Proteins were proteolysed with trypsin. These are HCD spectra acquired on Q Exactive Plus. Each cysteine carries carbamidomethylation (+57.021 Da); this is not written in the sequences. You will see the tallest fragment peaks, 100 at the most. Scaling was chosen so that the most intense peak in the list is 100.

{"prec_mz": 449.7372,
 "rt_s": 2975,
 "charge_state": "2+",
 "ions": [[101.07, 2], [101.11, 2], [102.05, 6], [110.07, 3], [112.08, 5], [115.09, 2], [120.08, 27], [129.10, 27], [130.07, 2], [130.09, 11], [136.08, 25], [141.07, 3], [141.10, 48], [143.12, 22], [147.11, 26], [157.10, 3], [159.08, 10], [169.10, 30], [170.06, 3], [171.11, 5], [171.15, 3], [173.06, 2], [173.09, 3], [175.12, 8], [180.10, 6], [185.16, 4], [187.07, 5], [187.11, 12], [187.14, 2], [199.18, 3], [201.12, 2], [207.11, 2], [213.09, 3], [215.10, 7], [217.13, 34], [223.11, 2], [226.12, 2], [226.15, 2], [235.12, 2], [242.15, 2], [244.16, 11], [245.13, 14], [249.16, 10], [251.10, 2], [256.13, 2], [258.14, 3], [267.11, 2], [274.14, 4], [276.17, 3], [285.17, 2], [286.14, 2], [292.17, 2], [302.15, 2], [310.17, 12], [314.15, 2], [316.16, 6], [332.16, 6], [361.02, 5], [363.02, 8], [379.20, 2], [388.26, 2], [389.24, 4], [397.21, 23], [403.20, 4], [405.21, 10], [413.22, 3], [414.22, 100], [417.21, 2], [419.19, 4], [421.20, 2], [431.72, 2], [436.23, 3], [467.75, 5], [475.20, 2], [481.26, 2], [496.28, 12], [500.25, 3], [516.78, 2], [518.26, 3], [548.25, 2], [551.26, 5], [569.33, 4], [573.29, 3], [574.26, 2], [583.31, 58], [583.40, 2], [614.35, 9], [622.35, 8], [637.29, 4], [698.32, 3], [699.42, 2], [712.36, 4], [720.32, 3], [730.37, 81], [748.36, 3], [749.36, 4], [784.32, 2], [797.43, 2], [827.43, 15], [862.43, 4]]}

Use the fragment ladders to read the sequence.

Precursor: m/z 449.7372; charge: 2+; neutral mass: 897.460 Da.

Stepping through the y ions from the C-terminus, beginning from water plus a proton (19.018):
y1 147.11: +128.09 = K
y2 310.17: +163.06 = Y
y3 397.21: +87.04 = S
y4 496.28: +99.07 = V
y5 583.31: +87.03 = S
y6 730.37: +147.06 = F
y7 827.43: +97.06 = P
Last y -> MH+ (whole peptide): 71.04 = A

Start at 1.007 (a proton) and follow the b series from the N-terminus:
b2 169.10: +168.09 = a gap that fits A + P (order open)
b3 316.16: +147.06 = F
b4 403.20: +87.04 = S

The spectrum matches APFSVSYK, whose calculated mass is 897.460 Da.

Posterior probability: 99%
Assignments:
  101.11 imm. K
  120.08 imm. F
  129.10 y1-H2O
  130.09 y1-NH3
  136.08 imm. Y
  141.10 a2
  147.11 y1
  169.10 b2
  187.11 SV internal
  217.13 PF-CO internal
  223.11 SY-CO internal
  245.13 PF internal
  251.10 SY internal
  256.13 SVS-H2O internal
  274.14 SVS internal
  292.17 y2-H2O
  310.17 y2
  314.15 PFS-H2O internal
  316.16 b3
  332.16 PFS internal
  379.20 y3-H2O
  397.21 y3
  403.20 b4
  405.21 y7-H2O 2+
  414.22 y7 2+
  421.20 FSVS internal
  496.28 y4
  518.26 PFSVS internal
  583.31 y5
  712.36 y6-H2O
  730.37 y6
  827.43 y7